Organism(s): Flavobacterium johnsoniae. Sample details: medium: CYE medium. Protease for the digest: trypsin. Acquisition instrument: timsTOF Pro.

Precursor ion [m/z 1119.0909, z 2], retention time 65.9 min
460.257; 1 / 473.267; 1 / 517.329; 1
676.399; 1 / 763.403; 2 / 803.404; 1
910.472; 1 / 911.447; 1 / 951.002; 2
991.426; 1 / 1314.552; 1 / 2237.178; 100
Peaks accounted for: 517.329 y5 | 763.403 y7 | 803.404 b14²⁺ | 910.472 b16²⁺ | 951.002 b17-H2O²⁺ | 2237.178 p
First choice: LYTVINNSNKVEVMDVVTAK
Match confidence: 0.60
Runners-up: none found
Precursor neutral mass: 2236.167 Da